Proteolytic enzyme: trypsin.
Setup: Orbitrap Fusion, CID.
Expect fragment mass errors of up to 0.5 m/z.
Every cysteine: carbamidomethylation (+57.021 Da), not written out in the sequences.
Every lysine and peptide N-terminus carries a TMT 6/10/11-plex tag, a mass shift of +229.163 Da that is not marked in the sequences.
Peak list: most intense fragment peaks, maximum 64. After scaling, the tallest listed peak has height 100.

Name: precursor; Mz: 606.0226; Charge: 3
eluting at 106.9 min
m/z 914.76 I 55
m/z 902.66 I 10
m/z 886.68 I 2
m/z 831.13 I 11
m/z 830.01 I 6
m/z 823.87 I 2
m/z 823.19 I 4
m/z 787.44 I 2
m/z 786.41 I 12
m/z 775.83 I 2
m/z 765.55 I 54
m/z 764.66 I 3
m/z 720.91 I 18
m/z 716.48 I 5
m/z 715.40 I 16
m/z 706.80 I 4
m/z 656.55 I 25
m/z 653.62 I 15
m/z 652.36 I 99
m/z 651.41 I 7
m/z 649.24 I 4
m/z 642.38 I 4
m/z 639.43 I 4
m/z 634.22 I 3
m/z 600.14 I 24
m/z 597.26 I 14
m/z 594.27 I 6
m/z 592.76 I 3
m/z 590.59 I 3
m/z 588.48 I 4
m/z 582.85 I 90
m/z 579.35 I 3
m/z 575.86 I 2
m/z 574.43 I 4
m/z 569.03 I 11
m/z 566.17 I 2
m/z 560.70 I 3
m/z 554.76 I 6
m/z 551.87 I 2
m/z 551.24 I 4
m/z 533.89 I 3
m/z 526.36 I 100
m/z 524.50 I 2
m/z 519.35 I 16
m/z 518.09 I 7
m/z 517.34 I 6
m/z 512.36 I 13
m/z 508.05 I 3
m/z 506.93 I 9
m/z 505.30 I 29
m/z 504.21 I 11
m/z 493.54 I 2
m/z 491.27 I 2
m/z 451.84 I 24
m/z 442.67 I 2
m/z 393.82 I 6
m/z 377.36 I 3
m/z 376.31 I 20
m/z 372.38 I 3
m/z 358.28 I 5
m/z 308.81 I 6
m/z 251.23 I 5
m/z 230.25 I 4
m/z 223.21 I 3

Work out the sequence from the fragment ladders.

Precursor record: m/z 606.0226 | charge 3+ | neutral mass 1815.046 Da.

y series from the C-terminal end, starting value H2O + H+ (19.018):
y1 376.31: +357.29 = K(+229.16)
y2 505.30: +128.99 = E
y3 652.36: +147.06 = F
y4 765.55: +113.19 = L/I
y5 902.66: +137.11 = H
MH+ minus the last y ion: 913.39 = unidentified residues

Series: b; read from: N-terminus; start: a proton (1.007):
b2 372.38: +371.37 = possibly A + A, after taking off the terminal +229.16
b3 519.35: +146.97 = F
b5 715.40: +196.05 = maybe P + V; order not shown
b6 786.41: +71.01 = A
b7 914.76: +128.35 = Q

From these steps alone: [gap 371.37]F[gap 196.05]AQHLFEK. Leu and Ile weigh the same, so both are written L.

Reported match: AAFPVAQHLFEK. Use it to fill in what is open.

(tmt)-AA weighs 371.237, for the gap of 371.37.
PV weighs 196.121, for the gap of 196.05.
The peptide's calculated mass is 1815.045 Da.

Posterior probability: 0.99
Interpreted peaks: b2 372.38, y1 376.31, y1 iso1 377.36, y5^2 451.84, y2 505.30, y6-H2O^2 506.93, b3 519.35, b8^2 526.36, b9^2 582.85, prec-H2O^3 600.14, y3 652.36, b10^2 656.55, b5 715.40, b5 iso1 716.48, b11^2 720.91, y4 765.55, b6 786.41, b6 iso1 787.44, y5 902.66, b7 914.76